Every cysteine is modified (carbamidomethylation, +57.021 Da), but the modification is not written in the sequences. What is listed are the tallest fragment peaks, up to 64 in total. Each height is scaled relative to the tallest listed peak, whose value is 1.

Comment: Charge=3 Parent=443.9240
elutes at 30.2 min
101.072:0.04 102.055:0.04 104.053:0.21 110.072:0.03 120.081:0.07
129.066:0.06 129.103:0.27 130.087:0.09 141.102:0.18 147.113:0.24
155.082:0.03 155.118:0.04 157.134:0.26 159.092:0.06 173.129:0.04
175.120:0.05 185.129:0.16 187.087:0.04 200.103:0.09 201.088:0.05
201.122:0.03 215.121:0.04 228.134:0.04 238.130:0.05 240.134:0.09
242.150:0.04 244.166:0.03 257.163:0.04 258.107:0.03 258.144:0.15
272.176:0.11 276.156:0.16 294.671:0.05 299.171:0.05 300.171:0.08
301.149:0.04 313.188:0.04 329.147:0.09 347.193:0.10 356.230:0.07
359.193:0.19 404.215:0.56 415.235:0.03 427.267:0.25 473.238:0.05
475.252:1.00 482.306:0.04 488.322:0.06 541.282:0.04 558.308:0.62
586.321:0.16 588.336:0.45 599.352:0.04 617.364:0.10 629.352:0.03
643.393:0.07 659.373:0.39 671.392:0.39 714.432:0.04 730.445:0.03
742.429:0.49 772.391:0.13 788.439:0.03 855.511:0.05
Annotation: 147.113 y1, 276.156 y2, 347.193 y3, 404.215 y4, 475.252 y5, 238.130 y5 2+, 588.336 y6, 294.671 y6 2+, 659.373 y7, 257.163 b2, 356.230 b3, 427.267 b4, 558.308 b5, 671.392 b6, 742.429 b7, 855.511 b8, 129.103 y1-H2O, 130.087 y1-NH3, 258.144 y2-H2O, 240.134 b2-NH3, 120.081 b2-H2O 2+, 541.282 b5-NH3, 643.393 a6, 714.432 a7, 129.066 int AG, 157.134 int LA-CO, 185.129 int LA, 200.103 int AGA, 201.088 int AE, 228.134 int QV, 242.150 int IAG, 258.107 int GAE, 299.171 int QVA, 313.188 int AIAG, 329.147 int AGAE, 415.235 int VAML, 101.072 imm. Q, 102.055 imm. E, 104.053 imm. M
Likeliest peptide: KQVAMLAIAGAEK
Probability correct: 0.99
PTMs: none | Formula: C58H104N16O17S | Mass error: +1.2 ppm | Intensity explained: 81% | Bonds covered: 11 of 12 | Protein: ATP synthase subunit b (atpF, Q7NA90) | Location: 122-134 | Organism: Photorhabdus laumondii | Precursor neutral mass: 1328.750 Da
Likely co-fragmented peptide: IWLNPDK [z=2] - 300.171 b2, 359.193 y3, 473.238 y4, 586.321 y5, 772.391 y6

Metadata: organism=Photorhabdus laumondii. The protease here was trypsin. Which instrument? Q Exactive.